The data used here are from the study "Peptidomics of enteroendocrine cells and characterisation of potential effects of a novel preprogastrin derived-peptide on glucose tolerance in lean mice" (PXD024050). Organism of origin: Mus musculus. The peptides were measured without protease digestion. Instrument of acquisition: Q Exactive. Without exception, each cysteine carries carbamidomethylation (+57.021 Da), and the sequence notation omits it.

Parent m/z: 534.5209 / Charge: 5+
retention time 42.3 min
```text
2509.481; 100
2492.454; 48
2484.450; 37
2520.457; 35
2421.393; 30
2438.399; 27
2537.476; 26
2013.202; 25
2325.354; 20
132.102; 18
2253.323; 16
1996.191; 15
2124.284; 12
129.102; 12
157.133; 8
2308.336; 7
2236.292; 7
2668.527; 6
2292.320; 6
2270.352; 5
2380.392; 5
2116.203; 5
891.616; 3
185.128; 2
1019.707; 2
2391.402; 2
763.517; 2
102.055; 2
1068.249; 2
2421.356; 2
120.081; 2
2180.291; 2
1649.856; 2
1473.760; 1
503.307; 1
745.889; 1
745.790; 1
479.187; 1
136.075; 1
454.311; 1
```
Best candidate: ALIRVPLKKMKSIRETMKEQGVL (confidence 0.99)
Chemical formula: C118H214N34O31S2
Precursor error: +1.0 ppm
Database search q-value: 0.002
Species: Mus musculus
Interpreted peaks: 2509.48 (a22), 2484.45 (y21), 2520.46 (b22-NH3), 2421.39 (b21-NH3), 2438.40 (b21), 2537.48 (b22), 132.10 (y1), 2253.32 (b19), 1996.19 (b17), 2124.28 (b18), 157.13 (a2), 2236.29 (b19-NH3), 2116.20 (y18), 891.62 (b8), 185.13 (b2), 1019.71 (b9), 763.52 (b7), 102.06 (imm E), 1649.86 (y14), 454.31 (b4)